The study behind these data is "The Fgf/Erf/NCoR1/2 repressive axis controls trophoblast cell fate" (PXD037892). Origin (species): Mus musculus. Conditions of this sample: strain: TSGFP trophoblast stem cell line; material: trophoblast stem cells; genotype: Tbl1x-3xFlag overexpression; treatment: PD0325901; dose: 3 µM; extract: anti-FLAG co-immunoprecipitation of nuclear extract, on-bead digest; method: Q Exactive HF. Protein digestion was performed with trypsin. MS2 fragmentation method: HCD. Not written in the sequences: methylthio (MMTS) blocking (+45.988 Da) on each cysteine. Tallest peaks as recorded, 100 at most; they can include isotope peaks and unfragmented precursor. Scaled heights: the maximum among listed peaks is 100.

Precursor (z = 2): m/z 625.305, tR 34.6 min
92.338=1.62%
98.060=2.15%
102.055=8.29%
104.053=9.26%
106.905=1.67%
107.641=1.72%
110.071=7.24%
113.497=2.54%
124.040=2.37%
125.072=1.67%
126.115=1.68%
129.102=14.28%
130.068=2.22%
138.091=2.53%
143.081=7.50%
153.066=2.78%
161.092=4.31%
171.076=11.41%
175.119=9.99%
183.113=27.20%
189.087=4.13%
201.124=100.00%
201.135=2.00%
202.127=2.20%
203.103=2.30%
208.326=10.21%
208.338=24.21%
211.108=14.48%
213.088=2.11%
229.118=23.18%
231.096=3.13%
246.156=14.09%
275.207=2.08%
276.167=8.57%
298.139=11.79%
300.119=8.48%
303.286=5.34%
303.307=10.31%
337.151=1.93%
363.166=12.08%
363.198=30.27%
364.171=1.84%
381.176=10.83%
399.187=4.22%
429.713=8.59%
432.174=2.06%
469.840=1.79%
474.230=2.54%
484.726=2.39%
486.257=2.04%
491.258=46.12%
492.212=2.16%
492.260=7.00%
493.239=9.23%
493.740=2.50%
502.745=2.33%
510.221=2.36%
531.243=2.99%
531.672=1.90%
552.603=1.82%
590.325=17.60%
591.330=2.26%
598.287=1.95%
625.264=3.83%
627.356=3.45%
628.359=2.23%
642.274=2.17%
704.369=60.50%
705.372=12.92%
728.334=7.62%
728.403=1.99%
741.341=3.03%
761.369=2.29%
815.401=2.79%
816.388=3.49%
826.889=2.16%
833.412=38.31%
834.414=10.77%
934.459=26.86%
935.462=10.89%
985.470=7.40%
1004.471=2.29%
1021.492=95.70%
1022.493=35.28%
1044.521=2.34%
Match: EVSTENVQSTR (99%)
Modifications: none
Elemental formula: C49H84N16O22
Calculated monoisotopic mass: 1248.5946 Da
Explained intensity: 70%
Protein: Kinesin-like protein KIF20B (Kif20b, Q80WE4)
Organism: Mus musculus
Measured neutral mass: 1248.595 Da
Peptide ends: one end was not made by the enzyme
Stretches of unproven order: E1-V2
Marked peaks:
y1	175.119
y2	276.167
y3	363.198
y4	491.258
y5	590.325
y6	704.369
y7	833.412
y8	934.459
y9	1021.492
b2	229.118
y4-NH3	474.230
y7-H2O	815.401
y7-NH3	816.388
y9-NH3	1004.471
b2-H2O	211.108
b3-H2O	298.139
b4-H2O	399.187
b6-H2O	642.274
b7-H2O	741.341
a1	102.055
a2	201.124
internal ST-CO	161.092
internal ST-H2O	171.076
internal ST	189.087
internal TE-CO	203.103
internal TE-H2O	213.088
internal TE	231.096
internal STEN	432.174
a2 iso1	202.127
y4 iso1	492.260
y5 iso1	591.330
y6 iso1	705.372
y7 iso1	834.414
y8 iso1	935.462
y9 iso1	1022.493